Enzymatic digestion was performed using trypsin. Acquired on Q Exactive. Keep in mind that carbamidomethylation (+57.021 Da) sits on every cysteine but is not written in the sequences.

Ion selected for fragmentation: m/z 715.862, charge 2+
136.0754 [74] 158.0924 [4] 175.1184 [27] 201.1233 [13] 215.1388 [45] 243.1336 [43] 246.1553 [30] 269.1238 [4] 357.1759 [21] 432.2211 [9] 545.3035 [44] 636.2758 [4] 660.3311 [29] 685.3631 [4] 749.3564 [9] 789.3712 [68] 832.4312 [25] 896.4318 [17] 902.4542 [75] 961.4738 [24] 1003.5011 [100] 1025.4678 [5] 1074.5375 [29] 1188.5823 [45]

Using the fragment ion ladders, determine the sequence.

The 2+ precursor ion, m/z 715.862, has neutral mass 1429.709 Da.

Here is the y series, read from the C-terminus and starting from water plus a proton (19.018):
y1 175.1184: +156.1006 = R
y2 246.1553: +71.0369 = A
y? 432.2211: +186.0658 = a gap that could be W, or A + D, or E + G
y? 545.3035: +113.0824 = L/I
y? 660.3311: +115.0276 = D
y? 789.3712: +129.0401 = E
y? 902.4542: +113.0830 = L/I
y? 1003.5011: +101.0469 = T
y? 1074.5375: +71.0364 = A
y? 1188.5823: +114.0448 = N
Subtracting the last y ion from MH+: 242.13 = a gap that could be E + L/I, or K + N

For the b series, read from the N-terminus and start from a proton (1.007):
b2 243.1336: +242.1263 = a gap that could be E + L/I, or K + N
b3 357.1759: +114.0423 = N

Putting the steps together: [242.1263]NATLEDL[186.0658]AR. This is not a full sequence. Mass does not tell L from I, so L stands for either.

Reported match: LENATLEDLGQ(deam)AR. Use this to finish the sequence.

- LE: calculated 242.127, observed 242.1263
- GQ(deam): calculated 186.064, observed 186.0658
The peptide's calculated mass is 1429.705 Da.

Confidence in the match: 0.98
Peak labels: 158.0924 = y1-NH3, 175.1184 = y1, 215.1388 = a2, 243.1336 = b2, 246.1553 = y2, 357.1759 = b3, 432.2211 = y4, 545.3035 = y5, 660.3311 = y6, 789.3712 = y7, 902.4542 = y8, 1003.5011 = y9, 1074.5375 = y10, 1188.5823 = y11